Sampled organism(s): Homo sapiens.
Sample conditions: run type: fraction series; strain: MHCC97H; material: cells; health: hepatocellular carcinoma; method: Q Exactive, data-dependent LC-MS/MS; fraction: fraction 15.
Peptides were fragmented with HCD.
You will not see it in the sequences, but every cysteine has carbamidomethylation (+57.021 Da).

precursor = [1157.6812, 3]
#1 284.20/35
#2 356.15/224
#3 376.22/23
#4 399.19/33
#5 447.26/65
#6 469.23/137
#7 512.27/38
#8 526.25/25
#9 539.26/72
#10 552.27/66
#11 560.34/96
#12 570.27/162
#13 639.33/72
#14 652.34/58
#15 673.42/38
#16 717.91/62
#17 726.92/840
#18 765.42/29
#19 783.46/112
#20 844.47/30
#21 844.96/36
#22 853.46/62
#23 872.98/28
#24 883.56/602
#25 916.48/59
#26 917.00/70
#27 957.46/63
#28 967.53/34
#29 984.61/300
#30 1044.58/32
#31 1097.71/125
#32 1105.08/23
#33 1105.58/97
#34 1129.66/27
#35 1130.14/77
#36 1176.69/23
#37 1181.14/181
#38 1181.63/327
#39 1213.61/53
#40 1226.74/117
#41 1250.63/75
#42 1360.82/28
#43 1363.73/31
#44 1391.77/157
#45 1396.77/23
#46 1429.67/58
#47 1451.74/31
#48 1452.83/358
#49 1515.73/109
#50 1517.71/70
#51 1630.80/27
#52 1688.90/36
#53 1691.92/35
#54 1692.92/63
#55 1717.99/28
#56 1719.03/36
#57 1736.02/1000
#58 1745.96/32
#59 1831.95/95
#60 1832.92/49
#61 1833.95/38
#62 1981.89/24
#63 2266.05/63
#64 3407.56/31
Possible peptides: {"[+43.0058]-VAGIAKVLVAQHDVYKGLLPEELTPLILATQK": 0.90}
Monoisotopic mass: 3469.9912 Da
Annotation:
m/z 376.22: y3
m/z 447.26: y4
m/z 560.34: y5
m/z 673.42: y6
m/z 883.56: y8
m/z 984.61: y9
m/z 1097.71: y10
m/z 1226.74: y11
m/z 1452.83: y13
m/z 726.92: y13 2+
m/z 783.46: y14 2+
m/z 1736.02: y16
m/z 717.91: y13-H2O 2+
m/z 1719.03: y16-NH3
m/z 1717.99: b16-H2O
m/z 284.20: internal LVA
m/z 356.15: internal PEE
m/z 469.23: internal LPEE
m/z 570.27: internal PEELT